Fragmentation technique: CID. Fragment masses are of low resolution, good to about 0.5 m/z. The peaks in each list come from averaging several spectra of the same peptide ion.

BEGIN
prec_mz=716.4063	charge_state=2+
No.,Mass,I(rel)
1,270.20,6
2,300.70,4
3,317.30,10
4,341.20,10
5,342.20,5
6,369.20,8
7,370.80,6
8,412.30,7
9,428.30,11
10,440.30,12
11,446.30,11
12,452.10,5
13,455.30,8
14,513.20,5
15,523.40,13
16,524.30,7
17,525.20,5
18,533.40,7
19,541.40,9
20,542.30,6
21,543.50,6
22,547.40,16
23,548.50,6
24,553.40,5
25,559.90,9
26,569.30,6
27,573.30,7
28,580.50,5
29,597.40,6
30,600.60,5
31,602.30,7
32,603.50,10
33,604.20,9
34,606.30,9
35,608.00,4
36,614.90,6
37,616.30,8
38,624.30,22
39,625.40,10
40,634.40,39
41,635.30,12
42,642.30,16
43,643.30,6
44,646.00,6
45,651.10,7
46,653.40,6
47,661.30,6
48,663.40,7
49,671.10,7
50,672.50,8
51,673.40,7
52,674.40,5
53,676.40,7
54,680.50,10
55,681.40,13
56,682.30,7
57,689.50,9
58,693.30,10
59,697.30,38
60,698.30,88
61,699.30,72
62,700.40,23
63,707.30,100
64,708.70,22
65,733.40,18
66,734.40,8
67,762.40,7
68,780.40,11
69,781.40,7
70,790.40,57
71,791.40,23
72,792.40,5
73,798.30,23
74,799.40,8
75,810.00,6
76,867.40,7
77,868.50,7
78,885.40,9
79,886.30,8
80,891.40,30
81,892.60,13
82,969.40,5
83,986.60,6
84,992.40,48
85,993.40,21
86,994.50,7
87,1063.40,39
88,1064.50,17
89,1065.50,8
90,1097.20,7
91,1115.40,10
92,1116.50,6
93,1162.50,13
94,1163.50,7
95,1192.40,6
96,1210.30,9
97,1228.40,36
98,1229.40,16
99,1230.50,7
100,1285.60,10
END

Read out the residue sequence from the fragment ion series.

Precursor neutral mass is 1430.798 Da (m/z 716.4063, charge state 2+).

y ladder as read from the C-terminus, with water plus a proton (19.018) as the base:
y? 317.30: +298.28 = residues not identified by this step
y? 547.40: +230.10 = a gap that fits D + D, or E + T, or M + V (order open)
y? 634.40: +87.00 = S
y? 733.40: +99.00 = V
y? 790.40: +57.00 = G
y? 891.40: +101.00 = T
y? 992.40: +101.00 = T
y? 1063.40: +71.00 = A
y? 1162.50: +99.10 = V
The last y ion falls 269.31 short of MH+, which corresponds to a gap that fits L/I + R (order open)

In the b series, reading runs from the N-terminus and begins at a proton (1.007):
b? 270.20: +269.19 = a gap that fits L/I + R (order open)
b? 369.20: +99.00 = V
b? 440.30: +71.10 = A
b? 541.40: +101.10 = T
b? 642.30: +100.90 = T
b? 798.30: +156.00 = a gap that fits R, or G + V (order open)
b? 885.40: +87.10 = S
b? 986.60: +101.20 = T
b? 1115.40: +128.80 = E
b? 1228.40: +113.00 = L/I
b? 1285.60: +57.20 = G
Subtracting water and the last b ion from MH+: 128.19 = K/Q

Putting the steps together: <gap 269.19>VATTGVSTELG(K/Q). This is not a full sequence. Leu and Ile weigh the same, so both are written L.

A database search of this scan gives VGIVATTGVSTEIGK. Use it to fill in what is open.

269.19: VGI, 269.174 by calculation
The peptide's calculated mass is 1430.798 Da.

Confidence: confident
Peak annotations:
707.30 → p-H2O^2
790.40 → y8
992.40 → y10
634.40 → y6
1063.40 → y11
1228.40 → b13
891.40 → y9
798.30 → b9
791.40 → y8 M+1
624.30 → b7-H2O
993.40 → y10 M+1
733.40 → y7
1064.50 → y11 M+1
1229.40 → b13 M+1
547.40 → y5
642.30 → b7
681.40 → b8-H2O
523.40 → b6-H2O or y11-H2O^2
892.60 → y9 M+1
1162.50 → y12
440.30 → b5
635.30 → y6 M+1
780.40 → b9-H2O
446.30 → y4 or y9^2
1115.40 → b12
317.30 → y3
341.20 → a4
1285.60 → b14
625.40 → b7-H2O M+1
885.40 → b10
541.40 → b6
616.30 → y6-H2O
734.40 → y7 M+1
369.20 → b4
799.40 → b9 M+1
1163.50 → y12 M+1
682.30 → b8-H2O M+1
412.30 → a5
867.40 → b10-H2O
781.40 → b9-H2O M+1
270.20 → b3
643.30 → b7 M+1
1116.50 → b12 M+1
548.50 → y5 M+1
986.60 → b11
513.20 → a6